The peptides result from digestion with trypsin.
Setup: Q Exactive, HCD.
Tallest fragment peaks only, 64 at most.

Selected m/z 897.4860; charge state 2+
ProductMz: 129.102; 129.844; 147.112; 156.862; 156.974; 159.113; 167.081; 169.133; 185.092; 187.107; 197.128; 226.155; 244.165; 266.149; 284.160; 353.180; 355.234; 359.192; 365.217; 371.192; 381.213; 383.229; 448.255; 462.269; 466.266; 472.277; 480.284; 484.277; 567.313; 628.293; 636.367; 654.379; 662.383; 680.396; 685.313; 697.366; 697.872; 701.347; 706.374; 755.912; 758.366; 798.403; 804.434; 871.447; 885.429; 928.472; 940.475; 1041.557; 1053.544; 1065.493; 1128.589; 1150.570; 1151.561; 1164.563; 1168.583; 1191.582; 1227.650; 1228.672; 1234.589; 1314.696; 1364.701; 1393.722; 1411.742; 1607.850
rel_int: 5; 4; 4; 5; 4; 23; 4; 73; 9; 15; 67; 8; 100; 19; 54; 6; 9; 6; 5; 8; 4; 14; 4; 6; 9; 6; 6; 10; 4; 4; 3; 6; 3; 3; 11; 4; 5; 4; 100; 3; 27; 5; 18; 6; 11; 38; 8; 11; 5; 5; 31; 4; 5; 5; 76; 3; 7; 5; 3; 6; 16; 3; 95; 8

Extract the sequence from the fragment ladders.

A neutral mass of 1792.957 Da follows from the precursor at m/z 897.4860 with charge 2+.

y series, C-terminal residue first, counted from water plus a proton (19.018):
y1 147.112: +128.094 = K
y2 244.165: +97.053 = P
y3 359.192: +115.027 = D
y4 472.277: +113.085 = L/I
y6 701.347: +229.070 = possibly D + N (order not shown)
y7 758.366: +57.019 = G
y8 871.447: +113.081 = L/I
y9 928.472: +57.025 = G
y10 1041.557: +113.085 = L/I
y11 1128.589: +87.032 = S
y12 1227.650: +99.061 = V
y13 1314.696: +87.046 = S
y14 1411.742: +97.046 = P
y16 1607.850: +196.108 = possibly P + V (order not shown)
MH+ - last y ion: 186.11 = possibly S + V (order not shown)

For the b series, read from the N-terminus and start from a proton (1.007):
b2 187.107: +186.100 = possibly S + V (order not shown)
b3 284.160: +97.053 = P
b4 383.229: +99.069 = V
b5 480.284: +97.055 = P
b6 567.313: +87.029 = S

Combined: [gap 186.100]PVPSVSLGLG[gap 229.070]LDPK. These steps give only the mass of each gap. Read L as L or I.

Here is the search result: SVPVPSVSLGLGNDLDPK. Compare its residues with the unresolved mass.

SV accounts for the 186.100 gap (calc. 186.100).
ND accounts for the 229.070 gap (calc. 229.070).
Calculated mass 1792.957 Da; observed 1792.957 Da.

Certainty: 0.99
Matched peaks:
147.112,y1
244.165,y2
359.192,y3
472.277,y4
701.347,y6
758.366,y7
871.447,y8
928.472,y9
1041.557,y10
1128.589,y11
1227.650,y12
1314.696,y13
1411.742,y14
706.374,y14++
755.912,y15++
1607.850,y16
804.434,y16++
187.107,b2
284.160,b3
383.229,b4
480.284,b5
567.313,b6
129.102,y1-H2O
226.155,y2-H2O
1393.722,y14-H2O
697.366,y14-H2O++
266.149,b3-H2O
365.217,b4-H2O
462.269,b5-H2O
159.113,a2
355.234,a4
167.081,PS-H2O internal
169.133,VP-CO internal
185.092,PS internal
197.128,VP internal
371.192,PSVS internal
381.213,PVPS internal
484.277,PSVSL internal
697.872,y14-H2O++ iso1